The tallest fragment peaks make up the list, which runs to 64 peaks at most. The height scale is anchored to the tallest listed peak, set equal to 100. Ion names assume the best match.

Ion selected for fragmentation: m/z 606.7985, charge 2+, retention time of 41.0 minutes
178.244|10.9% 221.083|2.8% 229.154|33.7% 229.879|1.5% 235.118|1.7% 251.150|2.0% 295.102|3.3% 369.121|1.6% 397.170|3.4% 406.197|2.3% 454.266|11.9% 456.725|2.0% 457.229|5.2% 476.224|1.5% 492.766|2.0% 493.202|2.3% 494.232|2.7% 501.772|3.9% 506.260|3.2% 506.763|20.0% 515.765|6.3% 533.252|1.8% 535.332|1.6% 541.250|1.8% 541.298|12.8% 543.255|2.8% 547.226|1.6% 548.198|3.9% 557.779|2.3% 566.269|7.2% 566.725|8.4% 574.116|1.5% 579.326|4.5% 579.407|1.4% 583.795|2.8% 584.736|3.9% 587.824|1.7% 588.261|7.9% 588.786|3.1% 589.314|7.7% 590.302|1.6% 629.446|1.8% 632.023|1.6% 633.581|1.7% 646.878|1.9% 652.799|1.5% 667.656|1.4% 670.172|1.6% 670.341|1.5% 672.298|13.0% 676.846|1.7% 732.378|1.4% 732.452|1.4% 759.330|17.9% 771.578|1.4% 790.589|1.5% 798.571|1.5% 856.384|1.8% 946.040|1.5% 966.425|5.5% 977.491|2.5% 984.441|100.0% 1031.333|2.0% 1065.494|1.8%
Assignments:
229.154: y2
454.266: y4
541.298: y5
670.341: y6
251.150: b2
543.255: b4
672.298: b5
759.330: b6
856.384: b7
984.441: b8
541.250: b9 2+
966.425: b8-H2O
406.197: LYE internal
Suggested sequence: HLYEESPQPI - high
Mods: none
Theoretical neutral mass: 1211.5823 Da
Precursor error: +0.2 ppm
Explained intensity: 56%
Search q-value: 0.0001
Taxon: Homo sapiens
Order taken from the database: H1-L2, Y3-E4

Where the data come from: Organism of origin: Homo sapiens. Sample conditions: material: CD34-enriched hematopoietic progenitor cells from mobilized blood; clinical group: benign (no hematological malignancy); extract: HLA class I peptides (W6/32 immunoaffinity); method: nano-LC-MS/MS, Orbitrap Fusion Lumos, CID, positive. Measurement was carried out with no protease digestion. The fragmentation method was CID.